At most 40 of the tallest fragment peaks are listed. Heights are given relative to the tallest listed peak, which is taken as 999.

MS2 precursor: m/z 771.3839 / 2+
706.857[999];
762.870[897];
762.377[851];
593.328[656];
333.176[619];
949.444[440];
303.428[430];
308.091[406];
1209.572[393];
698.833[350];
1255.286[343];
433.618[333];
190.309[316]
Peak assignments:
706.857,y11 2+
762.870,precursor-NH3 2+
762.377,precursor-H2O 2+
593.328,y5
333.176,y3
949.444,b7
1209.572,b9
Matches:
- EYRQEKDFLGEK: 0.90
Modified residues: none
Chemical formula: C68H104N18O23
Calculated mass: 1540.7522 Da
Bond coverage: 3 of 11
Residues whose order the peaks leave open: Y2-D7, F8-L9, G10-K12

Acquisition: Taxon: Bacillus atrophaeus ATCC 9372. Spore proteins briefly migrated on SDS-PAGE, excised as a single band, trypsin digested, and analysed by LC-MS/MS on a Q Exactive HF. Recorded for this sample: strain: ATCC 9372; material: spores; extract: SDS-PAGE single band, trypsin digest. Enzymatic digestion was performed using trypsin. Note that the instrument was Q Exactive HF.